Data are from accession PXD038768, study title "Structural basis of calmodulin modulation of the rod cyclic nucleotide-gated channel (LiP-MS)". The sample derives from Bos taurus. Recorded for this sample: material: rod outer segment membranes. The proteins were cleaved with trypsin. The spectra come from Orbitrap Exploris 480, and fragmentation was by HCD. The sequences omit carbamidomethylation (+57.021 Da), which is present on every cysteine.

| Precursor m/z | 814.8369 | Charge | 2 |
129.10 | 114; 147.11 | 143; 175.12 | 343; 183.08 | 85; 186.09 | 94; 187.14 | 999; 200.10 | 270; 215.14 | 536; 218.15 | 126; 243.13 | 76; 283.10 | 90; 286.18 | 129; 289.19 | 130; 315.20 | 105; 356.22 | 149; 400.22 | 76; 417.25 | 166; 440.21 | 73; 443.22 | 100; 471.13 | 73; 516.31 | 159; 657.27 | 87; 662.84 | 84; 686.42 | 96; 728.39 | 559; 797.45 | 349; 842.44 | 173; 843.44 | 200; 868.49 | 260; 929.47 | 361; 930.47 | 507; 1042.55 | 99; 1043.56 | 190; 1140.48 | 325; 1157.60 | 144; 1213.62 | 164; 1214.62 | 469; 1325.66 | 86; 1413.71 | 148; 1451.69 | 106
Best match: DSGQTPSQMDQFCK
Chance of being right: 0.60
Alternatives: anything else, probability 0.40
Assigned peaks:
- 147.11: y1
- 1140.48: y9
- 129.10: y1-18
Apparently also in the isolation window: TIAQGNLSNPDVQAAK, charge 2, m/z 813.93; its peaks: b2 215.14, y2 218.15, b3 286.18, y3 289.19, y4 417.25, y5 516.31, y7 728.39, y8 842.44, y9 929.47, y10 1042.55, y12 1213.62